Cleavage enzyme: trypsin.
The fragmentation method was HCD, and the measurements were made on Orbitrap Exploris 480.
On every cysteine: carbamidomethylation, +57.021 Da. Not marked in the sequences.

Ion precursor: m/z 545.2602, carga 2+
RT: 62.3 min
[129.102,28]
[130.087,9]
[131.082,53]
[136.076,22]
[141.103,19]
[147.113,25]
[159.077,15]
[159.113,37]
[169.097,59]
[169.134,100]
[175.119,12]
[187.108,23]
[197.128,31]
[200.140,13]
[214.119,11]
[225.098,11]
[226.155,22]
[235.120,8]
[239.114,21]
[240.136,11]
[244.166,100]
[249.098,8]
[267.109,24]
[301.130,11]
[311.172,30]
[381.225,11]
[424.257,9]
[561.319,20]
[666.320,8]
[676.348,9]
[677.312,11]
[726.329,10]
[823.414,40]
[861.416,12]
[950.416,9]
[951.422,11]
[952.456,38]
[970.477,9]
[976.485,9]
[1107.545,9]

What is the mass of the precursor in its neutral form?
Mass (neutral) 1088.506 Da, computed as (m/z − 1.00728) × 2.

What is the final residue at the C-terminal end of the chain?
R, arginine.

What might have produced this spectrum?
HEFDLICR [99%]

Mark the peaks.
y1 175.12
y4 561.32
y5 676.35
y6 823.41
y7 952.46
b2 267.11
b2-18 249.10
a2 239.11

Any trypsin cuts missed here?
The peptide contains none.

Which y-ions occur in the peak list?
y1, y4, y5, y6 and y7.